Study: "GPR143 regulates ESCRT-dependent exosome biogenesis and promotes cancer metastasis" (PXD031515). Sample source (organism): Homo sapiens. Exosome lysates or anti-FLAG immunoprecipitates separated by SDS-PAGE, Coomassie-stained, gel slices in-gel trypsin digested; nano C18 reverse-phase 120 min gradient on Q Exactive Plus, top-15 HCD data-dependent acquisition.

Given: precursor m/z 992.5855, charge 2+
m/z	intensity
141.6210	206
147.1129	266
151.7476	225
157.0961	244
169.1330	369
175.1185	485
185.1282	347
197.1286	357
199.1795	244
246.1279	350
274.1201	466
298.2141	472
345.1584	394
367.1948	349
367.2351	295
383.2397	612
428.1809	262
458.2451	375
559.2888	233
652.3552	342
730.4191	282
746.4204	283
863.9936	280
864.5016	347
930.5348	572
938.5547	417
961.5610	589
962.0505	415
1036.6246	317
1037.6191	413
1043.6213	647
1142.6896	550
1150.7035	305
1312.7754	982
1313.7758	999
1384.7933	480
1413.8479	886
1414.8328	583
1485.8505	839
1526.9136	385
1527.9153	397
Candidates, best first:
- LALC(cam)LTGLVLSLYALHVK - 0.99
Modifications: carbamidomethylation on C4
Molecular formula: C93H158N22O23S
Error: -1.3 ppm
Share of listed intensity explained: 53%
Bond coverage: 11 of 17
From protein: Vitamin K epoxide reductase complex subunit 1 (VKORC1, Q9BQB6)
Location: 13-30
Stretches of unproven order: L1-A2, G7-L8, S11-L12, Y13-L15, H16-V17
Peak labels: 1313.7758 -> y12 iso1; 1312.7754 -> y12; 1413.8479 -> y13; 1043.6213 -> y9; 383.2397 -> y3; 1414.8328 -> y13 iso1; 930.5348 -> y8; 1142.6896 -> y10; 298.2141 -> b3; 1037.6191 -> b10-H2O iso1; 1527.9153 -> y14 iso1; 345.1584 -> ALC(cam) internal; 1526.9136 -> y14; 458.2451 -> b4; 185.1282 -> b2; 1036.6246 -> b10-H2O; 730.4191 -> y6; 147.1129 -> y1